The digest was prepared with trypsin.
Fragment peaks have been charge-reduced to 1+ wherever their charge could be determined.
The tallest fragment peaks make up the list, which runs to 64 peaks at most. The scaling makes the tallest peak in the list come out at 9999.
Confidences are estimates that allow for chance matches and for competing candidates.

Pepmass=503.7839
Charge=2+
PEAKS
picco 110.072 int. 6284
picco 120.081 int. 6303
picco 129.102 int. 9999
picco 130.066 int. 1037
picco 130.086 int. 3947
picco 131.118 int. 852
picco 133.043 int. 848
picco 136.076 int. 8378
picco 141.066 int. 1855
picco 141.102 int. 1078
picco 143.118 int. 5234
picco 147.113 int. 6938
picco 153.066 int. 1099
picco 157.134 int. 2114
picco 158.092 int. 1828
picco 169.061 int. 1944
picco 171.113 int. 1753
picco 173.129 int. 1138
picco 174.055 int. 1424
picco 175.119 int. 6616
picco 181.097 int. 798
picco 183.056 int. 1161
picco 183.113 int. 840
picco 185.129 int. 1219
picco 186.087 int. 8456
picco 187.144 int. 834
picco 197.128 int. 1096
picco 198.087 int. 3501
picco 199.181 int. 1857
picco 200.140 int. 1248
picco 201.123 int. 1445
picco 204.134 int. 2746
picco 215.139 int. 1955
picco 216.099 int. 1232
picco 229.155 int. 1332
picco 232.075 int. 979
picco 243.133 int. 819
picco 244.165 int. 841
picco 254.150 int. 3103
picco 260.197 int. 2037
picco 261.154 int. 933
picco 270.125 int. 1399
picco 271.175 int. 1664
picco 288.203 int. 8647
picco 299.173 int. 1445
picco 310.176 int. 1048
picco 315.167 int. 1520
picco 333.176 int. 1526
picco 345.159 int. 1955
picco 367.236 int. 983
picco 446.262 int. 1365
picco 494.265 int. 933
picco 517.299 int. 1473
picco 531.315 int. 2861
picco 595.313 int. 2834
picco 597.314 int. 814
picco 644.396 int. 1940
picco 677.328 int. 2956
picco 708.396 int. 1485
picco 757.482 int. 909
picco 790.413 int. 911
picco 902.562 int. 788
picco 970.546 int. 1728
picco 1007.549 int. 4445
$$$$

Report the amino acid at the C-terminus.
Lysine, i.e. K.

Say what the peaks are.
y1 at 147.113 | y2 at 260.197 | y4 at 494.265 | y5 at 595.313 | y6 at 708.396 | b2 at 186.087 | b3 at 299.173 | y1-H2O at 129.102 | y1-NH3 at 130.086 | y5-CH4SO at 531.315 | y6-CH4SO at 644.396 | y7-CH4SO at 757.482 | b2-NH3 at 169.061 | a2 at 158.092 | a3 at 271.175

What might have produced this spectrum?
ANLLTSM[Oxidation]IK
Confidence: confident
Other candidates: -

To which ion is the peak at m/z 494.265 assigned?
The peak at m/z 494.265 is the ion y4, which here means the last 4 residues (SMIK), charge 1+.

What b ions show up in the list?
b2 and b3.

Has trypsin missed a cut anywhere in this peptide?
Count: 0.